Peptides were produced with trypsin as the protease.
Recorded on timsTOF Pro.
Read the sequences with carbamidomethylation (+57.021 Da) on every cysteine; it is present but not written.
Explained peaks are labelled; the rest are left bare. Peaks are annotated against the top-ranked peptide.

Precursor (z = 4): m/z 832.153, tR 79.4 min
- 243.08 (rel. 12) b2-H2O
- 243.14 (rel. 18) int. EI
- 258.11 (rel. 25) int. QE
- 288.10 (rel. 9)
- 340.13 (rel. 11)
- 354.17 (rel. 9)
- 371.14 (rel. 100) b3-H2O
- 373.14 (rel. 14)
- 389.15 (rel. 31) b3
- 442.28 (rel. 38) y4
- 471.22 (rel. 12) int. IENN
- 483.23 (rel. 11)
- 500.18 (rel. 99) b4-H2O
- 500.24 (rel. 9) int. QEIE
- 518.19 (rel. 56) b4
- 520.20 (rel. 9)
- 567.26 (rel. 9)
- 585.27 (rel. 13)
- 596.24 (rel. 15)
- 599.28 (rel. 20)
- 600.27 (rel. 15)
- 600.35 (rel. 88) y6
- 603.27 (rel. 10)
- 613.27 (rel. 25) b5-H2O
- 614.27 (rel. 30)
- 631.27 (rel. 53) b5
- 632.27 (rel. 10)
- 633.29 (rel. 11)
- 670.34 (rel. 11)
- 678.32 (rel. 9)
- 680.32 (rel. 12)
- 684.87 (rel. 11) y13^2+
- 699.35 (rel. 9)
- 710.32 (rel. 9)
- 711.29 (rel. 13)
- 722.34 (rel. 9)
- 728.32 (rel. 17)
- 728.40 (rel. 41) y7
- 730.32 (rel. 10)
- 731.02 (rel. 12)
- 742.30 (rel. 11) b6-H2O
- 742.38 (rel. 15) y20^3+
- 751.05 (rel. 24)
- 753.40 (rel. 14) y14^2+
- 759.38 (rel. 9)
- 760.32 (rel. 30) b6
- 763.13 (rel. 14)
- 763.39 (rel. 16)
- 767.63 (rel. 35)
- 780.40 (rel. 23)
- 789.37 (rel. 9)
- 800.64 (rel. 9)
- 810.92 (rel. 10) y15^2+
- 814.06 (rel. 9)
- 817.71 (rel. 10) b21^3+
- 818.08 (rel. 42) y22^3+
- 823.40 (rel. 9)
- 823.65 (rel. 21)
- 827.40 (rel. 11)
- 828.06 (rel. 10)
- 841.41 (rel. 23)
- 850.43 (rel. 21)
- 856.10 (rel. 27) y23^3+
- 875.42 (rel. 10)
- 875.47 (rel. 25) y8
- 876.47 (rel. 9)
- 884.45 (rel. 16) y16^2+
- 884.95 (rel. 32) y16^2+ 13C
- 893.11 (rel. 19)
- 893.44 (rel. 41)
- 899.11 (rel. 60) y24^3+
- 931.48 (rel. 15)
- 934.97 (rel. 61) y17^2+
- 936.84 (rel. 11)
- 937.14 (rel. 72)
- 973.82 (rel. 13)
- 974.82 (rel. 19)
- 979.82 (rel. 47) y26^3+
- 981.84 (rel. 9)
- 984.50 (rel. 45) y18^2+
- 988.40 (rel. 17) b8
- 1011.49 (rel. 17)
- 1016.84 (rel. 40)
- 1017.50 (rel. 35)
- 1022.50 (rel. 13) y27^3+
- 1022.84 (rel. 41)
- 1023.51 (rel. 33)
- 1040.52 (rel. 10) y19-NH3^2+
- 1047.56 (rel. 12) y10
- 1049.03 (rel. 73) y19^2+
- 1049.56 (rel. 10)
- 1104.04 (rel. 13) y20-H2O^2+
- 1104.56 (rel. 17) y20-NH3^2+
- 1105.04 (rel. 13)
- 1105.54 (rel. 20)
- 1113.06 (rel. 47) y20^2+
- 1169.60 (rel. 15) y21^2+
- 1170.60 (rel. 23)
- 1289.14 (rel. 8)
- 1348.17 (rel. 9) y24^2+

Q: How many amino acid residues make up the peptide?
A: 29 residues in total.

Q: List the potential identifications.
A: EMQEIENNLQEVTFDHLHATAFQGTPLGR
Certainty: 99%
Competing matches: n/a

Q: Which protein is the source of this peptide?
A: Mitochondrial-processing peptidase subunit beta (EDS130_LOCUS28385, A0A815AL99, Adineta ricciae), residues 167 to 195 (not unique: other genes encoding it, 1).

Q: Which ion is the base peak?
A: The ion b3-H2O gives the peak at m/z 371.14; it corresponds to the first 3 residues (EMQ), charge 1+ after loss of water.

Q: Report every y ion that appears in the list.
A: y4, y6, y7, y8, y10, y13, y14, y15, y16, y17, y18, y19, y20, y21, y22, y23, y24, y26 and y27.